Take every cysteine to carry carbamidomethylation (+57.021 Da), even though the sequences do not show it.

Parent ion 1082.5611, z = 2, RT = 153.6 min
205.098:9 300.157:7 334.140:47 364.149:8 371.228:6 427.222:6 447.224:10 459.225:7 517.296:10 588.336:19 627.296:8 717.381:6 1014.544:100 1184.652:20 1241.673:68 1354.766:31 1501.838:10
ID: FGELSEFLGGLPSLEAEQLK, almost certain, 99%
Modifications: none | Elemental formula: C99H154N22O32 | Calculated mass: 2163.1100 Da | Matched intensity: 98% | Bond coverage: 11 of 19 | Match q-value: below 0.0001
Peak assignments: 517.296 (y4), 588.336 (y5 +A), 717.381 (y6 +E), 1014.544 (y9 +PSL), 1184.652 (y11 +GL), 1241.673 (y12 +G), 1354.766 (y13 +L), 1501.838 (y14 +F), 205.098 (b2 +FG), 334.140 (b3 +E), 447.224 (b4 +L), 371.228 (y3-17), 300.157 (int GEL), 364.149 (int SEF), 427.222 (int PSLE), 627.296 (int PSLEAE)

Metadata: The biological source of the sample is Caenorhabditis elegans. Recorded for this sample: material: whole animals, neuronal proteins labelled by TurboID; genotype: pan-neuronal pkc-1(A160E) gain of function; pan-neuronal TurboID; time: young adult; extract: streptavidin-enriched proteins, total peptides. Protease for the digest: trypsin. How were the spectra acquired? On Q Exactive HF, using HCD.